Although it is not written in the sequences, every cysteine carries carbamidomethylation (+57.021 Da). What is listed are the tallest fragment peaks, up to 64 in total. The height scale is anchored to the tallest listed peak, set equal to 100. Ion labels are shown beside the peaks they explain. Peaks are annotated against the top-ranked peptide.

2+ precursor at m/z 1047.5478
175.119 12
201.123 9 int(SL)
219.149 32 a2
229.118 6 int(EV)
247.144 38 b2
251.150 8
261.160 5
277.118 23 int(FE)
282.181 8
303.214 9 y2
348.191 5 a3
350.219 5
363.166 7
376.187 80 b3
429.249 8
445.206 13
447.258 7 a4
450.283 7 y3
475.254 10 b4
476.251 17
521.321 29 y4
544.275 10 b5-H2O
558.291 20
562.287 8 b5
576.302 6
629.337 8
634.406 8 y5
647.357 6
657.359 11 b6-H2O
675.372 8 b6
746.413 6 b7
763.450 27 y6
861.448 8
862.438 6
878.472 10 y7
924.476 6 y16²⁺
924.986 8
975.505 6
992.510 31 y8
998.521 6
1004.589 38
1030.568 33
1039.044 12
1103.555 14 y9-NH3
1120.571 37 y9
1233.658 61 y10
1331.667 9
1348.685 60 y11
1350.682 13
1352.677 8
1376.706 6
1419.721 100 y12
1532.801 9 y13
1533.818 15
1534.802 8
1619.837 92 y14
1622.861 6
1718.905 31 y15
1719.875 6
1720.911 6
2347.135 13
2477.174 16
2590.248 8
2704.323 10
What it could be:
1. VFEVSLADLQNDEIAFRK | 99%
Formula: C94H148N24O30
Monoisotopic mass: 2093.0793 Da
Share of listed intensity explained: 68%
Cleavages seen: 15 of 17
Protein match: Small ribosomal subunit protein eS1 (v1g242621, A7S3J7)
Location: 65-82
Species: Nematostella vectensis
Neutral mass: 2093.081 Da
Residues the ladder does not order: V1-F2, R17-K18

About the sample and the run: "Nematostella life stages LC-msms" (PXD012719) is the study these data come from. The sample is from Nematostella vectensis. Enzymatic digestion was performed using trypsin. The measurements were made on Q Exactive. The peak lists were processed by MaxQuant, which moves fragments of known charge to their 1+ m/z.